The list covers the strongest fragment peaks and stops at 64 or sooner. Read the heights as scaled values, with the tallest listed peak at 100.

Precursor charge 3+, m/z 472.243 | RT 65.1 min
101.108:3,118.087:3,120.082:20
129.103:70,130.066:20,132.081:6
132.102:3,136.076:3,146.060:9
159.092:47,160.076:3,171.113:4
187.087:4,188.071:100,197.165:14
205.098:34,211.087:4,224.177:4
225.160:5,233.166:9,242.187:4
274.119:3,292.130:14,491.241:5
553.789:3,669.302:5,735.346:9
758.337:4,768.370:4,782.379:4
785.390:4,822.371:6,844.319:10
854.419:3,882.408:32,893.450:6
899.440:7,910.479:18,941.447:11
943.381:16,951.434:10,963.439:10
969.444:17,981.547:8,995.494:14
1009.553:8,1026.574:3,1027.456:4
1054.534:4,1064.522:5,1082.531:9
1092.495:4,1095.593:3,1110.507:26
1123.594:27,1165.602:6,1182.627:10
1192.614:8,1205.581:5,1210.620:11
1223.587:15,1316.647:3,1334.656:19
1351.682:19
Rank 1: KLFSYRDVNSW (99%)
Mods: none
Chemical formula: C66H95N17O18
Calculated mass: 1413.7041 Da
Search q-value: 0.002
Protein match: Diacylglycerol O-acyltransferase 1 (DGAT1, O75907)
Neutral mass: 1413.707 Da
Peaks accounted for: a1 (101.11), immonium F (120.08), immonium Y (136.08), immonium W (159.09), y1-H2O (187.09), y1 (205.10), b2-H2O (224.18), b2-NH3 (225.16), b2 (242.19), y2-H2O (274.12), y2 (292.13), b9-NH3(2+) (553.79), b7-NH3 (893.45), b7 (910.48), a8 (981.55), b8 (1009.55), a9 (1095.59), b9 (1123.59), a10 (1182.63), b10-H2O (1192.61), b10 (1210.62)

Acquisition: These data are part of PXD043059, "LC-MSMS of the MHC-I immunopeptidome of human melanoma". Source species: Homo sapiens. Recorded for this sample: extract: MHC class I immunoprecipitated peptides. A protease was not used on the sample before the peptides were measured. MS used: orbitrap.